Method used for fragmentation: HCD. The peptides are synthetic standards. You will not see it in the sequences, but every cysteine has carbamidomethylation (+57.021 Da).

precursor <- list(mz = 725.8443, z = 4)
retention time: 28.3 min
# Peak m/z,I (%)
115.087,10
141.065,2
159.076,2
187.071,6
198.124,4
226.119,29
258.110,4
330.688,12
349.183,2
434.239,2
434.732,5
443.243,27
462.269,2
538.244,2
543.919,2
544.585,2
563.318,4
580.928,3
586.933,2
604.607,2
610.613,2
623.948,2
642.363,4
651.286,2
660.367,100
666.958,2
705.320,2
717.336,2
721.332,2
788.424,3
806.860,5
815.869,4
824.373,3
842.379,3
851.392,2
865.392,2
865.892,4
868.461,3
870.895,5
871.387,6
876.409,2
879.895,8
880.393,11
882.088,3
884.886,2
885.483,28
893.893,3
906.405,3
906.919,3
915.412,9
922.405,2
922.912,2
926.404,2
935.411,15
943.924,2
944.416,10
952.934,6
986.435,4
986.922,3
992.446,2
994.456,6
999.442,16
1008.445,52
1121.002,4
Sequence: ADAPLCSGFRAGHACGTGTQPQPTLSSR
Chance of being right: 0.90
Chemical formula: C119H190N40O41S2
Calculated mass: 2899.3454 Da
Error: +0.9 ppm
Cleavages seen: 11 of 27
Peak identities: 159.076 (a2) | 187.071 (b2) | 198.124 (internal QP-CO) | 226.119 (internal QP) | 258.110 (b3) | 330.688 (y6^2+) | 349.183 (y3) | 434.239 (y8-H2O^2+) | 434.732 (y8-NH3^2+) | 443.243 (y8^2+) | 462.269 (y4) | 563.318 (y5) | 642.363 (y6-H2O) | 660.367 (y6) | 721.332 (parent-H2O^4+) | 788.424 (y7) | 851.392 (b25^3+) | 865.392 (b17^2+) | 868.461 (y8-NH3) | 884.886 (b18-H2O^2+) | 885.483 (y8) | 893.893 (b18^2+) | 935.411 (b19-H2O^2+) | 944.416 (b19^2+) | 999.442 (b20-H2O^2+) | 1008.445 (b20^2+) | 1121.002 (b22^2+)